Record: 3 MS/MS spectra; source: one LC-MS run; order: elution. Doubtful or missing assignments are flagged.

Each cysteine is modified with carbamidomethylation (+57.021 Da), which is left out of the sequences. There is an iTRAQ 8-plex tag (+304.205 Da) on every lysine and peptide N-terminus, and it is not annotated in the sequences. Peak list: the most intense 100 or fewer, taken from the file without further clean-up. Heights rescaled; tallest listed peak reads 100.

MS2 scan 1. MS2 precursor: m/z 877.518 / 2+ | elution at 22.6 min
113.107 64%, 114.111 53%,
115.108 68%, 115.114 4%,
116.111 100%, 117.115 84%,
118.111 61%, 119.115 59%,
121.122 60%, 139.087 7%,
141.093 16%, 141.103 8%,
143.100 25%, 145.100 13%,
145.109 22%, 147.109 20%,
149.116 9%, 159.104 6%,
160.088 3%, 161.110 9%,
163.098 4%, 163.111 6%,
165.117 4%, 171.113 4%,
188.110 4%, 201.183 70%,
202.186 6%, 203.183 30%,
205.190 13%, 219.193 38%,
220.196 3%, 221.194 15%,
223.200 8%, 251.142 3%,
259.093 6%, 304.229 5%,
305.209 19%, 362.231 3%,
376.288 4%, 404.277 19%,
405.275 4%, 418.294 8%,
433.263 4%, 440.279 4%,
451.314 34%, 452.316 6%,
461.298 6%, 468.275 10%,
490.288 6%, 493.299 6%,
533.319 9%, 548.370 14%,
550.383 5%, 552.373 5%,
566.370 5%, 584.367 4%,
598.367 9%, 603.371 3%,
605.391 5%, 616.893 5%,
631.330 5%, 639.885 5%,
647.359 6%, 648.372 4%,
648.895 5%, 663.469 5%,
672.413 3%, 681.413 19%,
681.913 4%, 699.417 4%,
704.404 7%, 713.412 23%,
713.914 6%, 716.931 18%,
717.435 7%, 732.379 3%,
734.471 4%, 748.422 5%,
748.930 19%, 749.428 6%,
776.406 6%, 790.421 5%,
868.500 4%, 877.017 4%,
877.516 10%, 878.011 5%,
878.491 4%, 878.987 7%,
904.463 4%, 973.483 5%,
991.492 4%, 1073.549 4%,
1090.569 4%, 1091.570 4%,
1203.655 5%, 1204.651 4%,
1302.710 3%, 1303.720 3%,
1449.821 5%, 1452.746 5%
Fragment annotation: tag reporter 116.11, tag reporter 117.12, tag reporter 115.11, tag reporter 113.11, tag reporter 118.11, tag reporter 121.12, tag reporter 119.12, tag reporter 114.11, y1 451.31, tag ion 305.21, b1 404.28, parent 2+ isotope 877.52, b2 533.32, y1 isotope 452.32, b3 647.36, b4 776.41, y3 663.47, y2 550.38, b6-H2O 973.48, parent 2+ 2nd isotope 878.01, b8 1203.66, b5 904.46, parent 2+ 877.02, b6 991.49, b7-NH3 1073.55, b7 1090.57, b8 isotope 1204.65, tag reporter 115.11, a1 376.29, parent-NH3 2+ 868.50, b7 isotope 1091.57, b9 1302.71, b9 isotope 1303.72
Sequences that fit: {"VENEQSVLVK selected as M+1": 0.99}
Matched intensity: 54%
Observed mass: 1753.021 Da (M+1 peak)

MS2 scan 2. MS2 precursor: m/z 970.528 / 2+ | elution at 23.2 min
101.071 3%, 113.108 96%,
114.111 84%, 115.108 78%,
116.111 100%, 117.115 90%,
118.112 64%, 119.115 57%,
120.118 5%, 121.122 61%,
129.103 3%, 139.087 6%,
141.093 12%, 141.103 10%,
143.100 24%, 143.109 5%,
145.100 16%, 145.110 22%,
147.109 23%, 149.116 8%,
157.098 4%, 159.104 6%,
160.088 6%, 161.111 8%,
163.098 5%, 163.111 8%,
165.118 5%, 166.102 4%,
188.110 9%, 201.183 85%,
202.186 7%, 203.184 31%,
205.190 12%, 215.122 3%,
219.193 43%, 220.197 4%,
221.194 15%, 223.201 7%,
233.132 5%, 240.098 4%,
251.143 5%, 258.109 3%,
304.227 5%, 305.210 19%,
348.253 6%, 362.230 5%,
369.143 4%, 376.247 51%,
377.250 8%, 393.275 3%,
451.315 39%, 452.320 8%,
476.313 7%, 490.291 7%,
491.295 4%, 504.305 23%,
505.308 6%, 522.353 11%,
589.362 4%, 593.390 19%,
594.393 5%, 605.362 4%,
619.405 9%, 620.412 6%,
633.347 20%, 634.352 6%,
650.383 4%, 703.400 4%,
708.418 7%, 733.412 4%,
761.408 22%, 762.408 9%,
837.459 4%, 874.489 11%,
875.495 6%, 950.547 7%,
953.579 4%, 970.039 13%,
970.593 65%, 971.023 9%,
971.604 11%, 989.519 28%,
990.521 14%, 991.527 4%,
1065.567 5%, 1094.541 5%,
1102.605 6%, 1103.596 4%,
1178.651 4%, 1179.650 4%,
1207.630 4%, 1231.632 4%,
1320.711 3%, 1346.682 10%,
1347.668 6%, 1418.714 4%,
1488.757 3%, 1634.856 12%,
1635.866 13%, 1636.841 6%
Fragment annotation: tag reporter 116.11, tag reporter 113.11, tag reporter 117.12, tag reporter 114.11, tag reporter 115.11, tag reporter 118.11, tag reporter 121.12, tag reporter 119.12, b1 376.25, y1 451.32, b6 989.52, b2 504.31, b4 761.41, b3 633.35, y3 593.39, tag ion 305.21, b6 isotope 990.52, y2 522.35, b5 874.49, b9 1346.68, b4 isotope 762.41, b1 isotope 377.25, y1 isotope 452.32, y6 950.55, y4 708.42, a2 476.31, a1 348.25, b7 1102.61, b2 isotope 505.31, b3 isotope 634.35, b5 isotope 875.50, y3 isotope 594.39, y7 1065.57, tag reporter 120.12, b6 2nd isotope 991.53, y5 837.46, b8 1231.63, y10-NH3 1418.71, a3 605.36, y8 isotope 1179.65, y8 1178.65, a4 733.41, int(DAA) 258.11, immonium Q 101.07, b11 1488.76
Sequences that fit: {"AQEQLDLEDAAK selected as M+1": 0.99}
Matched intensity: 63%
Observed mass: 1939.041 Da (M+1 peak)

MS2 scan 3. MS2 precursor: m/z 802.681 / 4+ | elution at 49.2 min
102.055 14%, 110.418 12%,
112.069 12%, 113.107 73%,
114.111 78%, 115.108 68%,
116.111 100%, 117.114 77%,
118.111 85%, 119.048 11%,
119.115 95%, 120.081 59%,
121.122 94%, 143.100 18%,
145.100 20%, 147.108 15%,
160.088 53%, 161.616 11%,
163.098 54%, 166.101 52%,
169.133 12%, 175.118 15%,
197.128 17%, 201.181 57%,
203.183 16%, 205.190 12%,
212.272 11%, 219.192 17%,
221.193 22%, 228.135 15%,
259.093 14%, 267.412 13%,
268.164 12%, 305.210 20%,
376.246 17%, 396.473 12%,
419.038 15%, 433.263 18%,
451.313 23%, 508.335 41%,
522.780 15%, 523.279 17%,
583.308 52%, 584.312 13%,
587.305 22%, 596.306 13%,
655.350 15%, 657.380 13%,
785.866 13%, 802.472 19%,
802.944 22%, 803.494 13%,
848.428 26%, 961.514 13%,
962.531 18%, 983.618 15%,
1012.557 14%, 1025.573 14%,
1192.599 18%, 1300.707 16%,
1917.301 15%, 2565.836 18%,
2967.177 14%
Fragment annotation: tag reporter 116.11, tag reporter 119.12, tag reporter 121.12, tag reporter 118.11, tag reporter 114.11, tag reporter 117.11, tag reporter 113.11, tag reporter 115.11, y2 508.34, b6 848.43, y1 451.31, tag ion 305.21, b1 376.25, immonium E 102.06, b7 961.51
Sequences that fit: {"ANASEALTEFATALNIPVANTFM[Oxidation]GK selected as M+2": 0.55, "none of these": 0.45}
Observed mass: 3206.695 Da (M+2 peak)

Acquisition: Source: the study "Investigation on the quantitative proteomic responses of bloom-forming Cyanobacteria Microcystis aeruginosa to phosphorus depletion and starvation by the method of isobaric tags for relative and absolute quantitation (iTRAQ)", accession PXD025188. The biological source of the sample is Microcystis aeruginosa. The study asks how phosphorus limitation changes the proteome of the bloom-forming cyanobacterium Microcystis aeruginosa FACHB-905 and its microcystin production. Cultures were grown for 7 days at 5.4, 0.054 or 0 mg/L phosphorus, and biological replicates were combined in one 8-plex iTRAQ experiment. The runs are the 15 SCX fractions of that single labelled mixture. Cells ground in liquid nitrogen, TCA/acetone precipitation, SDT lysis, FASP trypsin digestion, 8-plex iTRAQ labelling, pooled, SCX fractionation into 15 fractions, C18 nanoLC-MS/MS (60 min) on Q Exactive, positive mode, top-10 HCD. Digestion: trypsin. Mass spectrometer: Q Exactive HF. Fragmentation method: HCD.